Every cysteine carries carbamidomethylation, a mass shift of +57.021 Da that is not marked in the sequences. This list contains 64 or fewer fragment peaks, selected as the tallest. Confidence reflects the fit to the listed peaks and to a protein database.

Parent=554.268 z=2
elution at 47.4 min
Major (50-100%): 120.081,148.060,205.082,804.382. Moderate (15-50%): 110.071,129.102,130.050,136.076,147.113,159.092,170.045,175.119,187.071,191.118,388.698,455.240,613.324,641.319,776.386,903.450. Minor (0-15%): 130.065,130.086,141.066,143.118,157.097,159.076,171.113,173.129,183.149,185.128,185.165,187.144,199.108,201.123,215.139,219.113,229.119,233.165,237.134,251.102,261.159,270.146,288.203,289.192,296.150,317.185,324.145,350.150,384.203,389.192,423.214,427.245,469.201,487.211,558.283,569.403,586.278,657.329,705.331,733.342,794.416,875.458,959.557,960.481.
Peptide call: AFVHWYVGE
Posterior probability: 0.99
Could also be: none
Chemical formula: C55H70N12O13 | Cleavages seen: 6 of 8 | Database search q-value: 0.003 | Observed mass: 1106.521 Da | Order taken from the database: A1-F2, V3-H4
Peaks accounted for: y2 (205.08) | b6 (804.38) | imm(F) (120.08) | y1 (148.06) | b5 (641.32) | imm(H) (110.07) | imm(Y) (136.08) | y2-H2O (187.07) | int(VG-CO) (129.10) | b4 (455.24) | y1-H2O (130.05) | a5 (613.32) | a6 (776.39) | b7 (903.45) | imm(W) (159.09) | a2 (191.12) | int(HW) (324.15) | a4 (427.25) | int(HWY) (487.21) | int(VHWY) (586.28) | int(VH) (237.13) | int(VHW) (423.21) | b2 (219.11) | a7 (875.46) | b8 (960.48) | int(WY) (350.15) | int(FVH) (384.20) | int(HW-CO) (296.15) | int(VG) (157.10)

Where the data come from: Sample conditions: organism: Meandrina meandrites; material: coral nubbin (tissue with skeleton). Protease: trypsin. The mass spectrometer used for acquisition was Orbitrap Fusion Lumos.